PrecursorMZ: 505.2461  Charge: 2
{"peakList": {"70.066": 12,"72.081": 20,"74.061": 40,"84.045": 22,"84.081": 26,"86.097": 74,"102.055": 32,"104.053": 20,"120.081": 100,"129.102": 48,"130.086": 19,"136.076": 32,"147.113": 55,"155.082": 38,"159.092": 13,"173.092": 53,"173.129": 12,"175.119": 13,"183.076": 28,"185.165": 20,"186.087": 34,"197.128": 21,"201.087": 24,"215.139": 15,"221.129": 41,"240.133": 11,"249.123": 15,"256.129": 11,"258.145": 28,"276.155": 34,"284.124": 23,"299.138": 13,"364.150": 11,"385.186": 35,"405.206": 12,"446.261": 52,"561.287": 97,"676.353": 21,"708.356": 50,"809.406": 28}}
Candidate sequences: {"EATFDGIEK": 0.99}
PTMs: none
Molecular formula: C44H68N10O17
Error: +1.2 ppm
Matched intensity: 73%
Bonds covered: 6 of 8
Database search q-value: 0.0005
Species: Psylliodes chrysocephalus
Precursor neutral mass: 1008.478 Da
Residues the ladder does not order: E1-A2, G6-I7
Peak assignments: y1 147.113, y2 276.155, y4 446.261, y5 561.287, y6 708.356, y7 809.406, y7^2 405.206, b2 201.087, y1-H2O 129.102, y1-NH3 130.086, y2-H2O 258.145, b2-H2O 183.076, b3-H2O 284.124, a1 102.055, a2 173.092, int. TF-CO 221.129, int. TF 249.123, int. TFD 364.150, imm(T) 74.061, imm(E-H2O) 84.045, imm(K-NH3) 84.081, imm(L/I) 86.097, imm(F) 120.081

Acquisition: Species sampled: Psylliodes chrysocephalus. Experimental condition: material: whole body, adult females (pool of 4). Digestion enzyme: trypsin. Instrument used: Q Exactive. Fragmentation used: HCD.